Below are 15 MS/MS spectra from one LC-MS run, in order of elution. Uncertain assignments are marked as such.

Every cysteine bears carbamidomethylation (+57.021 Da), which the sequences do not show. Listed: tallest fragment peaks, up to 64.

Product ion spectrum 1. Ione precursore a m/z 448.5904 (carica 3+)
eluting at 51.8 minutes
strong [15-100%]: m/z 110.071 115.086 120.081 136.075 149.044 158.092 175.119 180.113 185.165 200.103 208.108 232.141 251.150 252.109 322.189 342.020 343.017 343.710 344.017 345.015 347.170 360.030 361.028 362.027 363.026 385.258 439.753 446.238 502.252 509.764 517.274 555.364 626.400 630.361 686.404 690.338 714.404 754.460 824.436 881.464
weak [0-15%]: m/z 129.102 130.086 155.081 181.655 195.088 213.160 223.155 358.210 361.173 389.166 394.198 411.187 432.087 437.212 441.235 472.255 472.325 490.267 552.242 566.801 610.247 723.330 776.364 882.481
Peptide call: LVLHGGHIAVN(deam)GR
Probability: 99%
Alternative assignments: nothing close
Chemical formula: C59H98N20O16
Mass error: +1.8 ppm
Share of listed intensity explained: 38%
Cleavages seen: 10 of 12
Order taken from the database: L1-V2, G6-H7
Fragment annotation:
  232.141 y(2)
  517.274 y(5)
  175.119 y(1)
  347.170 y(3)
  322.189 int(HIA)
  185.165 a(2)
  110.071 imm H
  446.238 y(4)
  881.464 y(9)
  509.764 y(10)^2
  714.404 b(7)
  630.361 y(6)
  252.109 int(HGG)
  158.092 y(1)-NH3
  824.436 y(8)
  389.166 int(HGGH)
  441.235 y(9)^2
  213.160 b(2)

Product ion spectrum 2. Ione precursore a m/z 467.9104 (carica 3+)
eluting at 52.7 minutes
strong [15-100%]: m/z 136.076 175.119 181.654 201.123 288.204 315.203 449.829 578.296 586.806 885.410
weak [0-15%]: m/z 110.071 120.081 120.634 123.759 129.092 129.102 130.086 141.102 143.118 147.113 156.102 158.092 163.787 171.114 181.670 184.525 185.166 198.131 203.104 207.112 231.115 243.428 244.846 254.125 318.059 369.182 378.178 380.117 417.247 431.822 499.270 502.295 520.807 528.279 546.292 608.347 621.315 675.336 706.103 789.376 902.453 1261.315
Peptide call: DINRLNEEELR via the M+1 peak
Probability: 99%
Alternative assignments: nothing close
Chemical formula: C57H97N19O22
Share of listed intensity explained: 48%
Cleavages seen: 8 of 10
Order taken from the database: D1-I2, N3-R4
Fragment annotation:
  201.123 a(2)
  586.806 y(9)^2
  288.204 y(2)
  175.119 y(1)
  578.296 y(9)-NH3^2
  417.247 y(3)
  546.292 y(4)
  499.270 b(4)
  789.376 y(6)
  158.092 y(1)-NH3
  902.453 y(7)
  675.336 y(5)
  528.279 y(4)-H2O

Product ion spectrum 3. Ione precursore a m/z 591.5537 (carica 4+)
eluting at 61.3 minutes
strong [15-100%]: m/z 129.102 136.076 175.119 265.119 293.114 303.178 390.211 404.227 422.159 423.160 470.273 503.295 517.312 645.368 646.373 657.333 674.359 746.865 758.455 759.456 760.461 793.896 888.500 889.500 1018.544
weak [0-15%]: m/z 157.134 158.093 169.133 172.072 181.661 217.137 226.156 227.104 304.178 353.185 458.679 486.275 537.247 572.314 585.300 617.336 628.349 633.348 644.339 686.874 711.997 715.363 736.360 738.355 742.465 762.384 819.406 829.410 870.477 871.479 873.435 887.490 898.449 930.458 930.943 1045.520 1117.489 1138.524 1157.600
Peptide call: KPPYFEGM(ox)TAKPEPVGNISGAR via the M+1 peak
Probability: 99%
Alternative assignments: nothing close
Chemical formula: C105H164N28O32S
Share of listed intensity explained: 35%
Cleavages seen: 13 of 21
Order taken from the database: K1-P2, P3-Y4, M8-A10, K11-E13, P14-V15, G20-A21
Fragment annotation:
  390.211 y(4)
  674.359 y(7)
  136.076 imm Y
  746.865 b(13)^2
  303.178 y(3)
  657.333 y(7)-NH3
  503.295 y(5)
  175.119 y(1)
  1138.524 b(10)
  762.384 b(6)
  871.479 y(9) iso1
  226.156 b(2)
  930.458 b(17)^2
  738.355 b(13)-NH3^2
  873.435 b(16)^2
  870.477 y(9)
  819.406 b(7)
  633.348 b(5)
  617.336 y(6)
  486.275 b(4)
  158.093 y(1)-NH3

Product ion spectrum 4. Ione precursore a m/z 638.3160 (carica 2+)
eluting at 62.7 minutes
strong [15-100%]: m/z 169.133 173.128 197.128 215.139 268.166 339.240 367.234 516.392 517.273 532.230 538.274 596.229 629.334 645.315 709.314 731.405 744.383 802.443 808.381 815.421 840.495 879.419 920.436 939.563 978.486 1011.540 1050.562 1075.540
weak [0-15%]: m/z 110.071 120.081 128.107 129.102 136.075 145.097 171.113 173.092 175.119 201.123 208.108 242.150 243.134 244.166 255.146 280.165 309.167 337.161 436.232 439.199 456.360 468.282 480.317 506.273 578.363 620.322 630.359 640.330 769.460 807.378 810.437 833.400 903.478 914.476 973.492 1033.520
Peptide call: TAEYGIAAHWR via the M+1 peak
Probability: 40%
Alternative assignments: nothing close
Fragment annotation:
  136.075 imm Y
  810.437 y(7)
  175.119 y(1)
  173.092 b(2)
  973.492 y(8)
  640.330 y(5)
  110.071 imm H
  145.097 a(2)

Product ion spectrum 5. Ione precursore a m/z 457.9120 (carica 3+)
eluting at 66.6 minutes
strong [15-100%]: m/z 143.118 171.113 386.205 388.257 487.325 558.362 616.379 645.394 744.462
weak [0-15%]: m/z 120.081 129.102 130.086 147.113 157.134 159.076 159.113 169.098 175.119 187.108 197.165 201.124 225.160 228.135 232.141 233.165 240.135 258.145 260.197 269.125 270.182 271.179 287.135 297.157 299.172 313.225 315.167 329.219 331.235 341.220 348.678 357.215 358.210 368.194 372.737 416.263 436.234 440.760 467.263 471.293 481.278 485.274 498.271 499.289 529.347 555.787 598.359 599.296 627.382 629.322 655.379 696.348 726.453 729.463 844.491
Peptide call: LFDDLRLEHGR via the M+1 peak
Probability: 85%
Alternative assignments: nothing close
Chemical formula: C60H95N19O18
Share of listed intensity explained: 6%
Cleavages seen: 6 of 10
Order taken from the database: L5-H9
Fragment annotation:
  440.760 y(7)^2
  120.081 imm F
  175.119 y(1)
  629.322 y(10)^2
  555.787 y(9)^2
  498.271 y(8)^2
  232.141 y(2)
  233.165 a(2)

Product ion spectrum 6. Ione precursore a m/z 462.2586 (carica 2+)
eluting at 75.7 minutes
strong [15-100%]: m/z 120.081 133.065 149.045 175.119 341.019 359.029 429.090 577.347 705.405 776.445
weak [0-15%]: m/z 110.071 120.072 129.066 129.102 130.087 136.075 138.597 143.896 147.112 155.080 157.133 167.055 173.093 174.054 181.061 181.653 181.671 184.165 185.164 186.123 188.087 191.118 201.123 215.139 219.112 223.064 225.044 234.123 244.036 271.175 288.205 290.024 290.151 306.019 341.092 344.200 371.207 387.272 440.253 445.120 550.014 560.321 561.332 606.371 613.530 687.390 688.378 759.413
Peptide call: FAQW(kyn)VIR
Probability: 90%
Alternative assignments: nothing close
Chemical formula: C44H66N12O10
Mass error: +0.2 ppm
Share of listed intensity explained: 32%
Cleavages seen: 6 of 6
Order taken from the database: none
Fragment annotation:
  120.081 imm F
  705.405 y(5)
  776.445 y(6)
  577.347 y(4)
  175.119 y(1)
  191.118 a(2)
  560.321 y(4)-NH3
  387.272 y(3)
  688.378 y(5)-NH3
  219.112 b(2)
  288.205 y(2)
  759.413 y(6)-NH3
  271.175 y(2)-NH3

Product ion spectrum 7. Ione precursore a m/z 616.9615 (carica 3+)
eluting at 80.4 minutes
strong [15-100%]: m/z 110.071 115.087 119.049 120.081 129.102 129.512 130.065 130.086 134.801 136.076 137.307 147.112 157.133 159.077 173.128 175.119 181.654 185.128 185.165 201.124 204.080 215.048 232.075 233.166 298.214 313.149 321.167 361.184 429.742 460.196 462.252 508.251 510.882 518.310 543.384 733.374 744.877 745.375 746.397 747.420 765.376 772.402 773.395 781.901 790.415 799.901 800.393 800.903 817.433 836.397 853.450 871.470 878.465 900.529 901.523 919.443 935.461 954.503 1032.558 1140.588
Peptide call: ACQPGGHWTTAYPFVR via the M+1 peak
Probability: 90%
Alternative assignments: nothing close
Chemical formula: C84H118N24O22S
Share of listed intensity explained: 30%
Cleavages seen: 7 of 15
Order taken from the database: A1-C2, P4-H7, T10-Y12, P13-V15
Fragment annotation:
  954.503 y(8)
  175.119 y(1)
  1140.588 y(9)
  745.375 y(13)^2 iso1
  120.081 imm F
  744.877 y(13)^2
  853.450 y(7)
  800.393 y(14)-NH3^2
  232.075 b(2)
  518.310 y(4)
  136.076 imm Y
  110.071 imm H
  799.901 y(14)-H2O^2
  204.080 a(2)

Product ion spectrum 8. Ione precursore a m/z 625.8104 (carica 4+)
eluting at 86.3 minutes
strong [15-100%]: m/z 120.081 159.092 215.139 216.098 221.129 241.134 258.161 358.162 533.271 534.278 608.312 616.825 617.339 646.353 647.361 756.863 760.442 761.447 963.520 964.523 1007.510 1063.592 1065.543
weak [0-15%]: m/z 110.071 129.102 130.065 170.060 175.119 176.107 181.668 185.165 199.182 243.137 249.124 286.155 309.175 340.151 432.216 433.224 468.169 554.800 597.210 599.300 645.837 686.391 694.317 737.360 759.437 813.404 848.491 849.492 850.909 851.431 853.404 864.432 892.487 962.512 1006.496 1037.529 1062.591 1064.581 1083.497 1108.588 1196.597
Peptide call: SQVEEIIGQGQQAPSGHIPFTPR with an aluminium ion in place of three protons (+23.958 Da); the site is not settled
Probability: 40%
Alternative assignments: nothing close
Fragment annotation:
  617.339 y(5)
  120.081 imm F
  216.098 b(2)
  175.119 y(1)
  597.210 b(5)
  554.800 y(10)^2
  468.169 b(4)
  110.071 imm H
  1108.588 y(10)
  309.175 y(5)^2
  645.837 y(12)-NH3^2

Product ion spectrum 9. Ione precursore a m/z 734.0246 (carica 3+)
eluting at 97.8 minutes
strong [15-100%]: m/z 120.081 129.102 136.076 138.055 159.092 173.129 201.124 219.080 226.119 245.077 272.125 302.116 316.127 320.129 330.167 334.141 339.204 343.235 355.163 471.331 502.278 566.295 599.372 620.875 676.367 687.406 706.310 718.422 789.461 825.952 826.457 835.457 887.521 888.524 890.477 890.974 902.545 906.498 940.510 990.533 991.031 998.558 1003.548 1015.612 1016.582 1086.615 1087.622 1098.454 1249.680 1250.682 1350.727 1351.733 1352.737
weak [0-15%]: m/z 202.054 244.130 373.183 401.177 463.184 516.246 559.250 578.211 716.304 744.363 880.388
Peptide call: W(diox)DHVQDIGDVPAFELDAIK
Probability: 30%
Alternative assignments: nothing close
Fragment annotation:
  1003.548 y(9)
  502.278 y(9)^2
  120.081 imm F
  1098.454 b(9)
  835.457 y(7)
  159.092 imm W
  906.498 y(8)
  129.102 y(1)-H2O

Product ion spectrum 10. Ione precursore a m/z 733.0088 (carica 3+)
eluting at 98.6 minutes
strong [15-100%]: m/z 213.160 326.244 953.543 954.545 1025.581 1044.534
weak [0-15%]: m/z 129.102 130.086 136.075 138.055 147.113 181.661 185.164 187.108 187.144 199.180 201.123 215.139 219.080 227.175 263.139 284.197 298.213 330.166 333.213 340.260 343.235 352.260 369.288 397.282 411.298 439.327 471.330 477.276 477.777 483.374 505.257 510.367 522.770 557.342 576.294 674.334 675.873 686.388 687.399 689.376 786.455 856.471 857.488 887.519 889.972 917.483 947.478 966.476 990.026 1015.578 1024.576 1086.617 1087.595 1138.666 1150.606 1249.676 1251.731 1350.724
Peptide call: DVLEAGCGEGYGADLIACVAR via the M+1 peak
Probability: 60%
Alternative assignments: nothing close
Fragment annotation:
  576.294 y(5)
  689.376 y(6)
  136.075 imm Y
  187.108 a(2)
  505.257 y(4)
  917.483 y(8)

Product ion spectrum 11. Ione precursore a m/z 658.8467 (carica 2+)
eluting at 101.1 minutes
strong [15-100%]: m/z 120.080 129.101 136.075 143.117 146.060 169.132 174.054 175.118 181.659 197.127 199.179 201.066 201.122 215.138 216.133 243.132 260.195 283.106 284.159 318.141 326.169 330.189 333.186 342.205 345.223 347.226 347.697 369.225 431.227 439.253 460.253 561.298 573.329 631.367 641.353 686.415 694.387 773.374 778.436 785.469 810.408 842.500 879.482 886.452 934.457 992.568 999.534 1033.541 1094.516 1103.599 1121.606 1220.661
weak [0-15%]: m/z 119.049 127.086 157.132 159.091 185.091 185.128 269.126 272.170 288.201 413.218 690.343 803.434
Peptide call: PSVVMLETDLGR
Probability: 90%
Alternative assignments: nothing close
Chemical formula: C56H97N15O19S
Mass error: -1.3 ppm
Share of listed intensity explained: 12%
Cleavages seen: 9 of 11
Order taken from the database: P1-S2, L10-G11
Fragment annotation:
  175.118 y(1)
  934.457 y(8)
  345.223 y(3)
  561.298 y(5)
  1033.541 y(9)
  284.159 b(3)
  460.253 y(4)
  690.343 y(6)
  803.434 y(7)
  185.091 b(2)

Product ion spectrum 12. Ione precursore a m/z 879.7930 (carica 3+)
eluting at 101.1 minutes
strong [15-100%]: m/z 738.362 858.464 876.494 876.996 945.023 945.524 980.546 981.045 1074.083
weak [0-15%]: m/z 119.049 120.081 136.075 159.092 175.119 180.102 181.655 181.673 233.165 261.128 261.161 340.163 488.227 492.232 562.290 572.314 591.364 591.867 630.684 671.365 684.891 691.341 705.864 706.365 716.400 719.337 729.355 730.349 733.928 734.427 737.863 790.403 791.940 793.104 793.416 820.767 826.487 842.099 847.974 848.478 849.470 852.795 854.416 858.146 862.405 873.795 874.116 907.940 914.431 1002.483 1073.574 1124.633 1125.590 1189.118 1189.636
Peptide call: LM(ox)ETWAHGLDVADALGVIRPATQR via the M+1 peak
Probability: 90%
Alternative assignments: nothing close
Chemical formula: C115H186N34O35S
Share of listed intensity explained: 46%
Cleavages seen: 10 of 23
Order taken from the database: L1-M2, E3-T4, L9-D10, V11-D13, A14-R19, P20-Q23
Fragment annotation:
  945.524 y(18)^2 iso1
  876.996 y(17)^2 iso1
  981.045 y(19)^2 iso1
  876.494 y(17)^2
  980.546 y(19)^2
  1074.083 y(20)^2 iso1
  945.023 y(18)^2
  873.795 precursor-NH3^3
  175.119 y(1)
  734.427 y(14)^2 iso1
  591.867 y(11)^2 iso1
  848.478 y(16)^2 iso1
  733.928 y(14)^2
  591.364 y(11)^2
  1073.574 y(20)^2
  572.314 y(5)
  261.128 b(2)
  159.092 imm W
  847.974 y(16)^2
  719.337 b(13)-H2O^2

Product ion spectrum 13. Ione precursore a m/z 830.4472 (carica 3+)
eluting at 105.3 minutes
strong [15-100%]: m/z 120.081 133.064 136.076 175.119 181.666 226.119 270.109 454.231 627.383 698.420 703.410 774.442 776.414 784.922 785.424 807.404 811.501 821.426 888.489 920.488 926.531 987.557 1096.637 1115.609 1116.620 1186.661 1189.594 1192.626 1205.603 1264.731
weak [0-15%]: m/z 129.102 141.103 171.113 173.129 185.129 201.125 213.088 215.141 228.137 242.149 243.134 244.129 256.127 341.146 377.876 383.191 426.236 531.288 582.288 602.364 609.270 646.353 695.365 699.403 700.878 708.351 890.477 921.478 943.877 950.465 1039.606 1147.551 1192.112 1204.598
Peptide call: GPQYYVVLPDGIAQVNATTAAALR via the M+1 peak
Probability: 99%
Alternative assignments: nothing close
Chemical formula: C112H178N30O34
Share of listed intensity explained: 44%
Cleavages seen: 12 of 23
Order taken from the database: G1-Y5, P9-G11, T19-L23
Fragment annotation:
  888.489 y(9)
  987.557 y(10)
  703.410 y(7)
  920.488 b(8)
  175.119 y(1)
  807.404 b(7)
  454.231 int(PDGIA)
  774.442 y(8)
  1189.594 b(11)
  1116.620 y(11) iso1
  1115.609 y(11)
  785.424 y(16)^2 iso1
  1186.661 y(12)
  776.414 y(16)-NH3^2
  784.922 y(16)^2
  270.109 int(PDG)
  136.076 imm Y
  226.119 int(TAA-H2O)
  582.288 int(PDGIAQ)
  602.364 y(6)
  609.270 b(5)
  244.129 int(TAA)
  383.191 int(LPDG)
  242.149 int(GIA)

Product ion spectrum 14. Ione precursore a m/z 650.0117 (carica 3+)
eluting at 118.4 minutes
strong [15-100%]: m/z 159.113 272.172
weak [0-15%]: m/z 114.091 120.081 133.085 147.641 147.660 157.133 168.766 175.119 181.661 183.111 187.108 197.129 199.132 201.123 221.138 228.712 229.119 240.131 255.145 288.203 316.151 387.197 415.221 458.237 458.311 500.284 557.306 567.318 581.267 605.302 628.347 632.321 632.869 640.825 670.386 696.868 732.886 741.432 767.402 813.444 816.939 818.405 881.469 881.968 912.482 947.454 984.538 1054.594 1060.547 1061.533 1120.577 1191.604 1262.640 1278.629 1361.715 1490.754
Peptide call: SVEVAAPAAELFAIVADPR plus a sodium ion in place of a proton (+21.982 Da), site not determined
Probability: 90%
Alternative assignments: nothing close
Fragment annotation:
  272.172 y(2)
  159.113 a(2)
  187.108 b(2)
  316.151 b(3)
  741.432 y(7)
  557.306 y(5)
  881.968 y(17)^2 iso1
  670.386 y(6)
  120.081 imm F
  947.454 b(10)
  881.469 y(17)^2
  201.123 int(VE-CO)
  458.237 y(4)
  175.119 y(1)
  767.402 y(15)^2
  816.939 y(16)^2
  1060.547 b(11)
  229.119 int(VE)
  387.197 y(3)
  1278.629 b(13)
  415.221 b(4)
  255.145 y(2)-NH3
  984.538 y(9)-NH3

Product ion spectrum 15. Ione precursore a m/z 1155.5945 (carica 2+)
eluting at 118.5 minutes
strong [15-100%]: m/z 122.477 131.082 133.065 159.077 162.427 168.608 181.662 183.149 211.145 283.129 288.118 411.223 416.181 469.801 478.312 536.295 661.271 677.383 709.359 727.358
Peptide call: SAEQPTIIYTLTDEAPLLATY
Probability: 90%
Alternative assignments: nothing close
Chemical formula: C105H164N22O36
Mass error: +2.9 ppm
Share of listed intensity explained: 44%
Cleavages seen: 6 of 20
Order taken from the database: S1-A2, P5-I7, I8-A15, P16-A19, T20-Y21
Fragment annotation:
  677.383 y(6)
  283.129 y(2)
  727.358 b(7)
  411.223 int(EAPL)
  416.181 b(4)
  709.359 b(7)-H2O
  288.118 b(3)
  159.077 b(2)
  131.082 a(2)

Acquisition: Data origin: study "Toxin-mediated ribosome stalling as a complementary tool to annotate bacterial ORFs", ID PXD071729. The material is from Mycobacterium tuberculosis H37Rv. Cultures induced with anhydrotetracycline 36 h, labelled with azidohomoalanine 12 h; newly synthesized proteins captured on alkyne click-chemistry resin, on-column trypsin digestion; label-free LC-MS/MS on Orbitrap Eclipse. Digestion protease: trypsin. The instrument used was Orbitrap Eclipse.